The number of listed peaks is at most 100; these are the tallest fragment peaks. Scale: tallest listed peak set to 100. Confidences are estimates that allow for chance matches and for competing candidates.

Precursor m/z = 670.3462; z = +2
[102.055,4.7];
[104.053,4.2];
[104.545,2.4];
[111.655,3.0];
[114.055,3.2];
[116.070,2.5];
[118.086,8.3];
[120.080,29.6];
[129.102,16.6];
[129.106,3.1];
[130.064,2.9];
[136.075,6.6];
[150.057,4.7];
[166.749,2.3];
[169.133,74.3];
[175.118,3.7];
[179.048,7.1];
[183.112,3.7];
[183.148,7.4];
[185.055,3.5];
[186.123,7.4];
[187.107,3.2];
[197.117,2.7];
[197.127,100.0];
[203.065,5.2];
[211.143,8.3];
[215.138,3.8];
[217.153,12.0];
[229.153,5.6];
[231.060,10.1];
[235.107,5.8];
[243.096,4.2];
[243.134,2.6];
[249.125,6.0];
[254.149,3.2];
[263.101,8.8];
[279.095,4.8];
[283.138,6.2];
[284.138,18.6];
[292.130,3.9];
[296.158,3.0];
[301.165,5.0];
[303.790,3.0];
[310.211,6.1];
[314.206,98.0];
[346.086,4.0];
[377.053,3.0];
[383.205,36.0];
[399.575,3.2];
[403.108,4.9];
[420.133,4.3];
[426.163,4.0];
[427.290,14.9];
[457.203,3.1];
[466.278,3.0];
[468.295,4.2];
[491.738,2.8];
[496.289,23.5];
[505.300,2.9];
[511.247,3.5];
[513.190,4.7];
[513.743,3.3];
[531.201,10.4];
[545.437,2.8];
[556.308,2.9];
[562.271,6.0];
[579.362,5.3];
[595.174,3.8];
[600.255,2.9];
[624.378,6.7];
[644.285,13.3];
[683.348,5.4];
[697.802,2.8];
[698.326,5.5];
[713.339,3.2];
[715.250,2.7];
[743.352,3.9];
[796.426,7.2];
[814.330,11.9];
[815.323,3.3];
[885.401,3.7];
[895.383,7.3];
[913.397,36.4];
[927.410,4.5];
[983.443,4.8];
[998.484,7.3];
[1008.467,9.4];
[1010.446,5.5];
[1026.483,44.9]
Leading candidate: DDDGKPWVLPVV [high, 99%]
Mods: none
Precursor mass error: -3.1 ppm
Explained intensity: 42%
Precursor neutral mass: 1338.678 Da
Residues the ladder does not order: P6-W7
Interpreted peaks:
* 118.086 = y1
* 203.065 = a2
* 217.153 = y2
* 231.060 = b2
* 310.211 = int. VLP
* 314.206 = y3
* 346.086 = b3
* 383.205 = int. PWV
* 403.108 = b4
* 427.290 = y4
* 457.203 = b8^2+
* 496.289 = int. PWVL
* 513.190 = b5-H2O
* 513.743 = b9^2+
* 531.201 = b5
* 562.271 = b10^2+
* 814.330 = b7
* 885.401 = a8
* 895.383 = b8-H2O
* 913.397 = b8
* 998.484 = a9
* 1008.467 = b9-H2O
* 1026.483 = b9

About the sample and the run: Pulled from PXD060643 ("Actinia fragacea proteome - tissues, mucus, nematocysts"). Origin (species): Actinia fragacea. Conditions of this sample: extract: SDT buffer protein extract, trypsin digest. For digestion, trypsin was used. Fragmentation by HCD; spectra measured on Q Exactive HF.